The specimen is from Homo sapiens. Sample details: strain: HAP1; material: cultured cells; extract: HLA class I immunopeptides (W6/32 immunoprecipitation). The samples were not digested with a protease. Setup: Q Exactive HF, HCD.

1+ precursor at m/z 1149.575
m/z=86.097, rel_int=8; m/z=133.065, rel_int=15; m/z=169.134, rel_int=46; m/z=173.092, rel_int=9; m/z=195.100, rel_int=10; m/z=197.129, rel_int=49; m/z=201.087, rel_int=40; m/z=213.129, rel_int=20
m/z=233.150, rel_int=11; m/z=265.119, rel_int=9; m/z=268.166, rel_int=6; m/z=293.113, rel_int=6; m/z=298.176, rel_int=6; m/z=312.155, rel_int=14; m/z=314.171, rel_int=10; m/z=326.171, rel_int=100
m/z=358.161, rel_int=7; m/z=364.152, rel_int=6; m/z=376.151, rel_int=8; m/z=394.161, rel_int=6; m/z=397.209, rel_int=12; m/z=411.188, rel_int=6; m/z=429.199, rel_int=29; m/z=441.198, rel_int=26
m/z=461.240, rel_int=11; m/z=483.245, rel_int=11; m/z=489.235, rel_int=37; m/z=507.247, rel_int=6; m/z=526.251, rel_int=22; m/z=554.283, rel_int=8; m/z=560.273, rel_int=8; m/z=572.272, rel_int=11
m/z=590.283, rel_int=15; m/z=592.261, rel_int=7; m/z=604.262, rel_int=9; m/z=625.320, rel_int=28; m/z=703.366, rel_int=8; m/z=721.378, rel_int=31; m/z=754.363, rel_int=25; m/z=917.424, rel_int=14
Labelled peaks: 233.150 -> y2 | 721.378 -> y6 | 201.087 -> b2 | 314.171 -> b3 | 429.199 -> b4 | 526.251 -> b5 | 625.320 -> b6 | 754.363 -> b7 | 917.424 -> b8 | 507.247 -> y4-H2O | 703.366 -> y6-H2O | 173.092 -> a2 | 312.155 -> int DPV | 326.171 -> int LDP | 358.161 -> int ELD | 376.151 -> int EYT-H2O | 394.161 -> int EYT | 441.198 -> int DPVE | 489.235 -> int PVEY | 590.283 -> int PVEYT | 86.097 -> imm L/I
Peptide matches:
#1 AELDPVEYTL 99%
Calculated mass: 1148.5601 Da
Explained intensity: 64%
Backbone bonds with an ion: 7 of 9
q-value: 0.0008
Organism: Homo sapiens
Measured neutral mass: 1148.568 Da